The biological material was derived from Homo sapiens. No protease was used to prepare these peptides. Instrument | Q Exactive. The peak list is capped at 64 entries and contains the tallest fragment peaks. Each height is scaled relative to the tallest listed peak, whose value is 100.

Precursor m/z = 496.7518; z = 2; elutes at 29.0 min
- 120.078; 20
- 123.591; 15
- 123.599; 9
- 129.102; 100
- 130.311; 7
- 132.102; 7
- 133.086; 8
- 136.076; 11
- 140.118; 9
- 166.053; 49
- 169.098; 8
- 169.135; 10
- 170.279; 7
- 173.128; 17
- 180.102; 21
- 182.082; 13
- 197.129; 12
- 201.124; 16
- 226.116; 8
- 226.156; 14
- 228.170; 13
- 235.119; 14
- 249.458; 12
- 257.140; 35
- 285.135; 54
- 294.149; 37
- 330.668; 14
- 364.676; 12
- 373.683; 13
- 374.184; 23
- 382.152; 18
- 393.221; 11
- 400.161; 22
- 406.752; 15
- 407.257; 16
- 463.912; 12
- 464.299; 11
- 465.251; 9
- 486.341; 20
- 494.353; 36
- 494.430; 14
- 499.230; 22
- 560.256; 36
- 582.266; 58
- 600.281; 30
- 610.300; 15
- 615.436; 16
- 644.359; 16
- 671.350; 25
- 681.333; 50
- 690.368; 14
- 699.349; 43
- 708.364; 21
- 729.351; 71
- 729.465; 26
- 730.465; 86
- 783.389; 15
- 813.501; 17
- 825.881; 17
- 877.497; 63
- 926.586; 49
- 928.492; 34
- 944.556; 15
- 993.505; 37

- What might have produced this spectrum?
  HFDVTVKM[+15.9949]
P(correct): 0.99

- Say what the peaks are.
  166.053 [y1 +M[+15.9949]], 294.149 [y2 +K], 393.221 [y3 +V], 708.364 [y6 +DVT], 285.135 [b2 +HF], 400.161 [b3 +D], 499.230 [b4 +V], 600.281 [b5 +T], 699.349 [b6 +V], 644.359 [y6-CH4SO], 382.152 [b3-H2O], 582.266 [b5-H2O], 681.333 [b6-H2O], 257.140 [a2], 671.350 [a6], 120.078 [F immonium]

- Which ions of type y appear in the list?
  y1, y2, y3 and y6.

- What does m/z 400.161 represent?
  The peak at m/z 400.161 belongs to b3, i.e. the first 3 residues (HFD), charge 1+.

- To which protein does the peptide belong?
  Endoplasmic reticulum aminopeptidase 1 (ERAP1, Q9NZ08), residues 235 to 242.

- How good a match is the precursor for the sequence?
  A theoretical m/z of 496.7471 puts the error at +9.4 ppm.